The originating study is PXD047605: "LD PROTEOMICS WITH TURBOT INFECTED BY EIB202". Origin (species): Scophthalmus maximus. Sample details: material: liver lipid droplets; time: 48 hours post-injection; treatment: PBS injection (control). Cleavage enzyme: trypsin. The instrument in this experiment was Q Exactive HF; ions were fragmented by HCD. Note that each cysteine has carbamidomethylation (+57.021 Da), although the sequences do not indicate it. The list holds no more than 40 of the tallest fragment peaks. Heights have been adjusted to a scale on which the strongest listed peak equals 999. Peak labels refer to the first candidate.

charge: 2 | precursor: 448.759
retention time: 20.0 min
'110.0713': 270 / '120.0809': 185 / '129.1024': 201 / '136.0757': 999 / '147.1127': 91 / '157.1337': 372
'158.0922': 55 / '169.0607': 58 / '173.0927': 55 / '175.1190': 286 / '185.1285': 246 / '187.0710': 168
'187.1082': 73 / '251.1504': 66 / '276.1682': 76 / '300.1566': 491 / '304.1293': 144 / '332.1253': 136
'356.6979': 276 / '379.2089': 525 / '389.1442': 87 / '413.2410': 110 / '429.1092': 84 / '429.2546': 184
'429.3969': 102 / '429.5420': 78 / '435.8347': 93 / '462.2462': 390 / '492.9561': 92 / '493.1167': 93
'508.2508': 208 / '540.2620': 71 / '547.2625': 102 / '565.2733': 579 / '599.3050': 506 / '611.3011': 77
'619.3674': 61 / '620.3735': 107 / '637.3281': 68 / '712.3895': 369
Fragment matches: 175.1190: y1 +R, 276.1682: y2 +T, 462.2462: y3 +W, 599.3050: y4 +H, 300.1566: y4++, 712.3895: y5 +L, 356.6979: y5++, 413.2410: y6++ +L, 185.1285: b2 +AL, 158.0922: y1-NH3, 157.1337: a2, 251.1504: internal-LH, 110.0713: imm(H)
Proposed sequence: ALLHWTR - 99%
PTMs: none
Elemental formula: C42H65N13O9
Intensity explained: 43%
Bonds covered: 6 of 6
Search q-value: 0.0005
Order not shown by the fragments: none